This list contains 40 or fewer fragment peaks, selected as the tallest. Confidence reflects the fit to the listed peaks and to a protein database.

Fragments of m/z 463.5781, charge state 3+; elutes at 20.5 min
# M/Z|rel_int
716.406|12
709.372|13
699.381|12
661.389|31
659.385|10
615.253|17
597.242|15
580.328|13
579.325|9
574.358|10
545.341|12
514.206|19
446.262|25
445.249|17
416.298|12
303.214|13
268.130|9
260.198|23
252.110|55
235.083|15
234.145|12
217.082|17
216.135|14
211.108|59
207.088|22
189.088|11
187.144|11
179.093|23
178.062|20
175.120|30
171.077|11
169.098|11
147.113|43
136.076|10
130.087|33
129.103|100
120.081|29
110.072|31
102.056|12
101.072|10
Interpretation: [Carbamidomethyl]-GHFDTLSKGELK (about even, 50%); alternatively GH[Carbamidomethyl]FDTLSKGELK (less likely, 20%); alternatively other (less likely, 30%)
The doubt is over which residue is modified.
Marked peaks (top candidate): y1 147.11 | y2 260.20 | y4 446.26 | y5 574.36 | y6 661.39 | b2 252.11 | b4 514.21 | b5 615.25 | y1-H2O 129.10 | y1-NH3 130.09 | b5-H2O 597.24 | imm E 102.06 | imm H 110.07 | imm F 120.08

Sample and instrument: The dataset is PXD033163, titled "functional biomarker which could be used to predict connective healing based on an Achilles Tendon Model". Sample organism: Homo sapiens. Sample details: material: Achilles tendon biopsy; clinical group: acute Achilles tendon rupture; method: C18 nanoLC, Q Exactive HF, data-dependent HCD. The protease used was trypsin. Precursor fragmentation: HCD.